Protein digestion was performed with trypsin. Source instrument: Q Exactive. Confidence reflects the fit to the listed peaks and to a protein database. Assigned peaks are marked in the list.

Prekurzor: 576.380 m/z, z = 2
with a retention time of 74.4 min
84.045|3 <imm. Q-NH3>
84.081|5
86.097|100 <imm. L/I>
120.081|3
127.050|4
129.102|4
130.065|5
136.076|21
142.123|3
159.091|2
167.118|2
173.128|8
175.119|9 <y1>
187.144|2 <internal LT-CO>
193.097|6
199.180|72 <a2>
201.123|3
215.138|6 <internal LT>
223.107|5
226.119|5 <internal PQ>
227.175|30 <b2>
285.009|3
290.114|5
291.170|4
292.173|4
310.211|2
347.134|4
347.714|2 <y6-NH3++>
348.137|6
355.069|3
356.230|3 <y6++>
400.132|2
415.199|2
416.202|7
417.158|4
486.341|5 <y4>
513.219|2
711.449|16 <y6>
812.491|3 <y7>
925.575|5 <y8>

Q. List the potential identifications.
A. IILTPQLVVR (0.99)

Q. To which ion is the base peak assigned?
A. Peak m/z 86.097 -> imm. L/I: the immonium ion of leucine or isoleucine.

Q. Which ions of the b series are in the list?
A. b2.

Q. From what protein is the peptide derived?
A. Bacterial regulatory s, lacI family protein (BG04_3242, A0A0B6AR59), residues 325 to 334.

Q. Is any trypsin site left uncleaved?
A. Zero missed sites.